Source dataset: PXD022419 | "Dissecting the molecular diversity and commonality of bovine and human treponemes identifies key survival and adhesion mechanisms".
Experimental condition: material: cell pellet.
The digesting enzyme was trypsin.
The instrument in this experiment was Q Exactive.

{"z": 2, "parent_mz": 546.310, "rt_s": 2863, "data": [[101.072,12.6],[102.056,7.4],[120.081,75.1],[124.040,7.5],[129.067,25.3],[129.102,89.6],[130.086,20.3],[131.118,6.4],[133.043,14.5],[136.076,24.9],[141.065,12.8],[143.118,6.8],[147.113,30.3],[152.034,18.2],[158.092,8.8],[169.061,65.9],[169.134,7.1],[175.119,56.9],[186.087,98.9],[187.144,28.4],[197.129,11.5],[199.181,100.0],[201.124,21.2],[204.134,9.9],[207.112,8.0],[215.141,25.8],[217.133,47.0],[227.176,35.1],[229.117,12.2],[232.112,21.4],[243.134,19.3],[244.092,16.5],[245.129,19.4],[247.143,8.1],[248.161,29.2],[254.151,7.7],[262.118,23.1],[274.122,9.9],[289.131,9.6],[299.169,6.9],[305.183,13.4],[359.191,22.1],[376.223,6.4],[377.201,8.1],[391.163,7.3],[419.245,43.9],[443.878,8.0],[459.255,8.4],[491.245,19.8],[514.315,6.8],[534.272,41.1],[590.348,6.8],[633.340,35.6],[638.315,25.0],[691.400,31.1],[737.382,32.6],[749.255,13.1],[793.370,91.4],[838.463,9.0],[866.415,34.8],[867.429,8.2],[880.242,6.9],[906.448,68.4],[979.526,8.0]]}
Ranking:
* GVPFTLTATGK	0.99
Calculated monoisotopic mass: 1090.6023 Da
Neutral mass: 1090.605 Da
What each peak is:
m/z 147.113: y1 +K
m/z 204.134: y2 +G
m/z 305.183: y3 +T
m/z 376.223: y4 +A
m/z 590.348: y6 +LT
m/z 691.400: y7 +T
m/z 838.463: y8 +F
m/z 254.151: b3 +GVP
m/z 130.086: y1-NH3
m/z 359.191: y4-NH3
m/z 459.255: y5-H2O
m/z 129.102: a2
m/z 120.081: immonium F
Another precursor seems to contribute: ILEVFNETK, charge 2, m/z 546.80; its peaks: b2 227.176, y2 248.161, y3 377.201, y4 491.245, y5 638.315, y6 737.382